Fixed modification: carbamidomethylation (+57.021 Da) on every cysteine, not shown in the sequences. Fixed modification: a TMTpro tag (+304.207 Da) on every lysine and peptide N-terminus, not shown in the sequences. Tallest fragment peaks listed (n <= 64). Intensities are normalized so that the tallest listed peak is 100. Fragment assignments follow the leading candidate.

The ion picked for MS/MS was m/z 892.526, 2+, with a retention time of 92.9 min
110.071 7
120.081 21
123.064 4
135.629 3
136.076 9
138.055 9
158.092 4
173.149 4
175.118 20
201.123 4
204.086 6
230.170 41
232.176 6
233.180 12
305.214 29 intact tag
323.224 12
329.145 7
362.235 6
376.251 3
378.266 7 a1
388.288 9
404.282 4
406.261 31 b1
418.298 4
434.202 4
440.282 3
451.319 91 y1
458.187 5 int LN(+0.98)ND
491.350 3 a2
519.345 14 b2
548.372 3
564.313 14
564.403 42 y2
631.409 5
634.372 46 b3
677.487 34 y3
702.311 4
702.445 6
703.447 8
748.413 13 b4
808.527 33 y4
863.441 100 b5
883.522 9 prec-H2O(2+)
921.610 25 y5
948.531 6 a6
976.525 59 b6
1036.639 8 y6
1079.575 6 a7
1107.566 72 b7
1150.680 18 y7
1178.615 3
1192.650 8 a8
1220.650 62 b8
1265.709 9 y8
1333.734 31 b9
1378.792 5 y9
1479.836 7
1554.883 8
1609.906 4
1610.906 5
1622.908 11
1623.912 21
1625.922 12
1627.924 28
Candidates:
  TLN(+0.98)NDIMLIK (secure)
PTMs: deamidation on N3
Elemental formula: C67[13C]14H140N14[15N]4O23S
Explained intensity: 69%
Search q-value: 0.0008

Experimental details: The sample originates from Homo sapiens. The proteins were cleaved with trypsin. Mass spectrometer Orbitrap Exploris 480, fragmentation HCD.